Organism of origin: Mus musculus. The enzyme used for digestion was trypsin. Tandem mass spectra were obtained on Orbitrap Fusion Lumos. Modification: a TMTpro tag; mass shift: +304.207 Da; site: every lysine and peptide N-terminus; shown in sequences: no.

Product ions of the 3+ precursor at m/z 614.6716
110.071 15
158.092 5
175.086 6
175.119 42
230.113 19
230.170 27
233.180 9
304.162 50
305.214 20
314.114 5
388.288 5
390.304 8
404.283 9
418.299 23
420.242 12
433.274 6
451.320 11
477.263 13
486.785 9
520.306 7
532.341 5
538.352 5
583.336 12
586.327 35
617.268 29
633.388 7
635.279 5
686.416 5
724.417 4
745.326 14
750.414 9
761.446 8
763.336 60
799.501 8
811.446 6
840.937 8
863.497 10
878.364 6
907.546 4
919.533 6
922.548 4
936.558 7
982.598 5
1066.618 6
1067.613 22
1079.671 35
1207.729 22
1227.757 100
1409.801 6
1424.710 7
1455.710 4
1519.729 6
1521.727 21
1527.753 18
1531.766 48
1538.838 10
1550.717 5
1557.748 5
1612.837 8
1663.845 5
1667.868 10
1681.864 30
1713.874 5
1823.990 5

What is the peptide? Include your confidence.
LNKDQW[Oxidation]EER (90%)

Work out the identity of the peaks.
158.092 is y(1)-NH3 | 175.119 is y(1) | 304.162 is y(2) | 305.214 is whole tag | 390.304 is a(1) | 418.299 is b(1) | 532.341 is b(2) | 617.268 is y(4)-H2O | 635.279 is y(4) | 745.326 is y(5)-H2O | 763.336 is y(5) | 878.364 is y(6) | 1079.671 is b(4) | 1207.729 is b(5) | 1409.801 is b(6) | 1424.710 is y(8) | 1538.838 is b(7)

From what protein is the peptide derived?
Moesin (Msn, P26041), residues 163 to 171.